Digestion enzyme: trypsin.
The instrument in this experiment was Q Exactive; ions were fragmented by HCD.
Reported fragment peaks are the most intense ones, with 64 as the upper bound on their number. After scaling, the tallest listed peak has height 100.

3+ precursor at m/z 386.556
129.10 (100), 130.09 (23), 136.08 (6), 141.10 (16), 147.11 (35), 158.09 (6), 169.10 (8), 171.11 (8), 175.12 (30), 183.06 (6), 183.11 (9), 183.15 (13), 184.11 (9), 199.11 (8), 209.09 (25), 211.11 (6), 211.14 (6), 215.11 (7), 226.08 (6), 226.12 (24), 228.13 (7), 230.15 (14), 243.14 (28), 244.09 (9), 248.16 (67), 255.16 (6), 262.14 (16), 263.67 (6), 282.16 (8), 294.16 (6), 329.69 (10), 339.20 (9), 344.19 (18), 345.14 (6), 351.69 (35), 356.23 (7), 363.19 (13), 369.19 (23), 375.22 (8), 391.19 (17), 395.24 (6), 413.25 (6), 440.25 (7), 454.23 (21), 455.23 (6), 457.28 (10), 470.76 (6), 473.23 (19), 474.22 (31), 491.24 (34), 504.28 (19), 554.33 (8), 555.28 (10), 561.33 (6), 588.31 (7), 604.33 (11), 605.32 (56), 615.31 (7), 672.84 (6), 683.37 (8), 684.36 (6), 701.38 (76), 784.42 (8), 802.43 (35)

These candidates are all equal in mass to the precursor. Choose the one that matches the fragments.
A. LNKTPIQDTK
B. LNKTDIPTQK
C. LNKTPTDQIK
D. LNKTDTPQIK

A, namely LNKTPIQDTK. b and y ions matched: 11 for A, 6 for B, 8 for C and 6 for D.

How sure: 0.99
Peaks accounted for: y(1) at 147.11, y(2) at 248.16, y(3) at 363.19, y(4) at 491.24, y(5) at 604.33, y(6) at 701.38, y(7) at 802.43, b(2) at 228.13, b(3) at 356.23, b(4) at 457.28, b(5) at 554.33, y(1)-H2O at 129.10, y(1)-NH3 at 130.09, y(2)-H2O at 230.15, y(4)-H2O at 473.23, y(4)-NH3 at 474.22, y(6)-H2O at 683.37, y(6)-NH3 at 684.36, y(7)-H2O at 784.42, b(2)-NH3 at 211.11, b(3)-NH3 at 339.20, b(4)-NH3 at 440.25, internal TP-CO at 171.11, internal PI-CO at 183.15, internal TP at 199.11, internal PI at 211.14, internal NK at 243.14, internal QD at 244.09, internal NKT at 344.19, internal QDT at 345.14, internal PIQD at 454.23, internal PIQDT at 555.28